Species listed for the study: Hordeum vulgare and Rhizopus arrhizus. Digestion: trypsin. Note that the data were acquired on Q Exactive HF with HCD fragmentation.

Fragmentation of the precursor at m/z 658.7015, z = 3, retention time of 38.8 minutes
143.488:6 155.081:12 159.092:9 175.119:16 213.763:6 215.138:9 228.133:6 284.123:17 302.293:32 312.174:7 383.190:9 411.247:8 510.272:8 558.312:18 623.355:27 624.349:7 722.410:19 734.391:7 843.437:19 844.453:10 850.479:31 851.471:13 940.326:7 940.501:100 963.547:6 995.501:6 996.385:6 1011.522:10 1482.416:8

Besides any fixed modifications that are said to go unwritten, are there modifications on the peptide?
No modification to report.

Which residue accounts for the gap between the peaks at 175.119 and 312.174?
That is a gap of 137.055, so it matches histidine (H) (residue mass 137.059).

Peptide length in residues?
Number of residues: 18.

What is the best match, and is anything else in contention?
* VPANQLVQLAPGEVFVHR 0.98

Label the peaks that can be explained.
175.119  y1
312.174  y2
411.247  y3
558.312  y4
843.437  y7
940.501  y8
1011.522  y9
510.272  b5
623.355  b6
722.410  b7
850.479  b8
963.547  b9
155.081  int. PG
228.133  int. VQ
284.123  int. PGE
383.190  int. PGEV

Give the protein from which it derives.
Carbonic anhydrase (G6F64_008497, A0A9P6X4R7, Rhizopus oryzae), residues 581 to 598; it is shared, with other genes numbering 1.